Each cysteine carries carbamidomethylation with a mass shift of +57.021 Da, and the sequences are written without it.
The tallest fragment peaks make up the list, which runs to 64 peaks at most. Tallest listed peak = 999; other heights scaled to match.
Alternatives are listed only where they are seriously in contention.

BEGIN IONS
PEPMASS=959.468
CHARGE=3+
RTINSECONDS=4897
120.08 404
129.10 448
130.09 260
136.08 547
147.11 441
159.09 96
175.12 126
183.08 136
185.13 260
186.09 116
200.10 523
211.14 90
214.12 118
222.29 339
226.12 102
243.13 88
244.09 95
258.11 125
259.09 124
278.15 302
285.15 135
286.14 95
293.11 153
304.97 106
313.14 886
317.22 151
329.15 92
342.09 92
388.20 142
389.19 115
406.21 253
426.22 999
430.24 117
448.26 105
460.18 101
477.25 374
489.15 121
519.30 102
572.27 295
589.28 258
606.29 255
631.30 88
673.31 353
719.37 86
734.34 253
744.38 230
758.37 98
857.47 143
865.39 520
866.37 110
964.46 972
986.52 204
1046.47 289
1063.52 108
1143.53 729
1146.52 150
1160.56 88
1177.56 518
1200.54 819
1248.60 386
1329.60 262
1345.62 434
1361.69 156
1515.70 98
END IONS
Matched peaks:
* 147.11 = y_1
* 278.15 = y_2
* 406.21 = y_3
* 477.25 = y_4
* 606.29 = y_5
* 734.34 = y_6
* 865.39 = y_7
* 964.46 = y_8
* 1063.52 = y_9
* 1177.56 = y_10
* 589.28 = y_10²⁺
* 1248.60 = y_11
* 1361.69 = y_12
* 200.10 = b_2
* 631.30 = b_6
* 744.38 = b_7
* 857.47 = b_8
* 986.52 = b_9
* 1345.62 = b_12
* 673.31 = b_12²⁺
* 1515.70 = b_14
* 758.37 = b_14²⁺
* 129.10 = y_1-H2O
* 130.09 = y_1-NH3
* 389.19 = y_3-NH3
* 183.08 = b_2-NH3
* 185.13 = int AL
* 186.09 = int AN
* 214.12 = int NV
* 243.13 = int LE
* 258.11 = int QE
* 259.09 = int EE
* 286.14 = int DVA
* 329.15 = int QEA
* 489.15 = int EEDD
Candidate: AQTSKDLLEEDDVALANVVMQEAQMK (confidence 99%)
Chemical formula: C120H202N32O45S2 | Intensity explained: 54% | Cleavages seen: 18 of 25 | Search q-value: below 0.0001 | Stretches of unproven order: A1-Q2, T3-D6, E10-D12, V13-A14

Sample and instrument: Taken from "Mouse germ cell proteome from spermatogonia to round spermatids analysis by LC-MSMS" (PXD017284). Source species: Mus musculus. Conditions of this sample: material: male germ cells; fraction: fraction 1. Proteolytic enzyme: trypsin. The measurements used Q Exactive HF as the mass spectrometer and HCD for fragmentation.